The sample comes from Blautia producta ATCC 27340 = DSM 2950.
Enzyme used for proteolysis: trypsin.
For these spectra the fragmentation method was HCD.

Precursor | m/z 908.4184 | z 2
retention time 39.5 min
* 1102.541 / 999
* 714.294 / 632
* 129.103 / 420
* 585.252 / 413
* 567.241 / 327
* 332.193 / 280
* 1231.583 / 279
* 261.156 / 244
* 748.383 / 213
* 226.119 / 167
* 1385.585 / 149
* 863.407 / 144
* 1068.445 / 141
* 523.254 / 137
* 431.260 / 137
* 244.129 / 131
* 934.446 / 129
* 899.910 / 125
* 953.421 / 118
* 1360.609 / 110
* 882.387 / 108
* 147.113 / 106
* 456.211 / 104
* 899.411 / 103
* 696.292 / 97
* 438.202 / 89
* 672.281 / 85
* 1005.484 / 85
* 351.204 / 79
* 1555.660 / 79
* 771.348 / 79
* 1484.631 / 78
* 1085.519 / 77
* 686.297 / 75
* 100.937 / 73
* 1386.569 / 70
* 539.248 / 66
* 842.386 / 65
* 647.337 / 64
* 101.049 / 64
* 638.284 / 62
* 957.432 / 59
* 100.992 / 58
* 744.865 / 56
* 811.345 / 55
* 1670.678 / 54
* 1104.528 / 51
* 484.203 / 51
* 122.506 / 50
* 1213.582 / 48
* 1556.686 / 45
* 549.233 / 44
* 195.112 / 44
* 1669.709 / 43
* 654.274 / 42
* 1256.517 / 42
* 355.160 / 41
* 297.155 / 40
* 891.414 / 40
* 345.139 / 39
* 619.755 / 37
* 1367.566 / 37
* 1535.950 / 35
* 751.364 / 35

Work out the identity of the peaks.
147.113  y_1
261.156  y_2
332.193  y_3
431.260  y_4
647.337  y_6
748.383  y_7
863.407  y_8
934.446  y_9
1005.484  y_10
1102.541  y_11
1231.583  y_12
1360.609  y_13
744.865  y_14++
456.211  b_4
585.252  b_5
714.294  b_6
811.345  b_7
882.387  b_8
953.421  b_9
1068.445  b_10
1256.517  b_12
1385.585  b_13
1484.631  b_14
1555.660  b_15
1669.709  b_16
129.103  y_1-H2O
244.129  y_2-NH3
1085.519  y_11-NH3
1213.582  y_12-H2O
438.202  b_4-H2O
567.241  b_5-H2O
696.292  b_6-H2O
619.755  b_12-H2O++
1367.566  b_13-H2O
686.297  a_6
899.411  prec-H2O++
899.910  prec-NH3++
355.160  internal PAAD

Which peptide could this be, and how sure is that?
[Gln->pyro-Glu]-QTDKEEPAADTSEVANK - 0.99